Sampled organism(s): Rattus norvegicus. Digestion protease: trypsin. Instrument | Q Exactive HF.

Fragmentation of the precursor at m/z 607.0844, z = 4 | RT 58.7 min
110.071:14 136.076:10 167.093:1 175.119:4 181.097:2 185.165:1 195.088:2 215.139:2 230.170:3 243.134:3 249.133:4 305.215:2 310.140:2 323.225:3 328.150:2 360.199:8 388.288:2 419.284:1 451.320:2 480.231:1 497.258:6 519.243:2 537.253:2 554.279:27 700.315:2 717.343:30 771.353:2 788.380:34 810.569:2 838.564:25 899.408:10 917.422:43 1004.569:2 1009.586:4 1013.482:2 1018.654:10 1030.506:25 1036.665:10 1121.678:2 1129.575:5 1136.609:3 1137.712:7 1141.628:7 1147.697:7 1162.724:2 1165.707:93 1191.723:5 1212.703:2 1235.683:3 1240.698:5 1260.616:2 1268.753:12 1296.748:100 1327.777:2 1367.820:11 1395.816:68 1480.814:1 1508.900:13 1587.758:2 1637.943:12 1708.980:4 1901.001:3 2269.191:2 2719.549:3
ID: [TMTpro]-TK[TMTpro]PTEMVIEAYGHGQR
Confidence: very high
Modified residues: a TMTpro tag on the N-terminus and a TMTpro tag on K2; Elemental formula: C94[13C]14H175N25[15N]4O31S; Monoisotopic mass: 2424.3081 Da; Share of listed intensity explained: 91%; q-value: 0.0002; Species: Rattus norvegicus; Measured neutral mass: 2424.308 Da; Order not shown by the fragments: T1-K2, P3-T4, G14-Q15
Marked peaks:
110.071,immonium H
136.076,immonium Y
167.093,internal-GH-CO
175.119,y1
195.088,internal-GH
215.139,internal-IE-CO
243.134,internal-IE
249.133,y4++
305.215,whole tag
310.140,internal-PTE-H2O
328.150,internal-PTE
360.199,y3
480.231,y4-NH3
497.258,y4
537.253,y5-NH3
554.279,y5
700.315,y6-NH3
717.343,y6
771.353,y7-NH3
788.380,y7
810.569,a2
838.564,b2
899.408,y8-H2O
917.422,y8
1013.482,y9-NH3
1018.654,b4-H2O
1030.506,y9
1036.665,b4
1129.575,y10
1137.712,a5
1147.697,b5-H2O
1165.707,b5
1260.616,y11
1268.753,a6
1296.748,b6
1367.820,a7
1395.816,b7
1508.900,b8
1587.758,y14
1637.943,b9
1708.980,b10